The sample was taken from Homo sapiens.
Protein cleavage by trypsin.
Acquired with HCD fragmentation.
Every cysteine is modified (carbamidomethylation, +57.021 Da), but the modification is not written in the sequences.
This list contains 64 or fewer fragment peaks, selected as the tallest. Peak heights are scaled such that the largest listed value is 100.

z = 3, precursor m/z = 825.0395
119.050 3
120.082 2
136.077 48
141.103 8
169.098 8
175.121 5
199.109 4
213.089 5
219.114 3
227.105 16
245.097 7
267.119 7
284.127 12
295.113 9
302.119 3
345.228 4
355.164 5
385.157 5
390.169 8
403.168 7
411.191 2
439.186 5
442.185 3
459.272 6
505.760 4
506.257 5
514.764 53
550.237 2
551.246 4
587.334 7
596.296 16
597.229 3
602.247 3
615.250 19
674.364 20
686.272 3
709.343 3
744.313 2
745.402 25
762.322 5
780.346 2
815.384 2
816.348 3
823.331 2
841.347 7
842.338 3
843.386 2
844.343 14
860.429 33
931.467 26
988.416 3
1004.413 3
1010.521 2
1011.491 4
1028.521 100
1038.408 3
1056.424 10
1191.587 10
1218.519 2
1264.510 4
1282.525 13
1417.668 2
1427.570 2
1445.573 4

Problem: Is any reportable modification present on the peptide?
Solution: Yes: oxidation on M5.

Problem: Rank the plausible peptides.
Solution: YMFPM[Oxidation]GTPDPEYPADASQNGIR (0.99)

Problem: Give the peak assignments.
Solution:
120.082  imm(F)
136.077  imm(Y)
141.103  PA-CO internal
169.098  PA internal
175.121  y(1)
199.109  TP internal
213.089  PD internal
227.105  PE internal
245.097  PM[Oxidation] internal
267.119  a(2)
284.127  PAD internal
295.113  b(2)
302.119  PM[Oxidation]G internal
345.228  y(3)
355.164  PADA internal
390.169  PEY internal
403.168  PM[Oxidation]GT internal
411.191  TPDP internal
439.186  PDPE internal
442.185  b(3)
459.272  y(4)
505.760  y(10)-H2O++
506.257  y(10)-H2O++ isotope
514.764  y(10)++
587.334  y(5)
596.296  y(11)++
602.247  PDPEY internal
615.250  PM[Oxidation]GTPD internal
674.364  y(6)
686.272  b(5)
709.343  y(13)++
745.402  y(7)
780.346  b(7)-CH4SO
815.384  y(15)++
816.348  a(7)
844.343  b(7)
860.429  y(8)
931.467  y(9)
1011.491  y(10)-NH3
1028.521  y(10)
1038.408  b(9)-H2O
1056.424  b(9)
1191.587  y(11)
1218.519  b(11)-CH4SO
1264.510  b(11)-H2O
1282.525  b(11)
1427.570  b(12)-H2O

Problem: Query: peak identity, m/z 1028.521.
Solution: Assignment for m/z 1028.521: y(10), i.e. the last 10 residues (PADASQNGIR), charge 1+.

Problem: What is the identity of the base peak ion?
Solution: The peak at m/z 1028.521 is the ion y(10), which here means the last 10 residues (PADASQNGIR), charge 1+.

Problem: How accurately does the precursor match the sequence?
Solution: Theory gives m/z 825.0315; the error is then +9.7 ppm.

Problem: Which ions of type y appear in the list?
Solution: y1, y3, y4, y5, y6, y7, y8, y9, y10, y11, y13 and y15.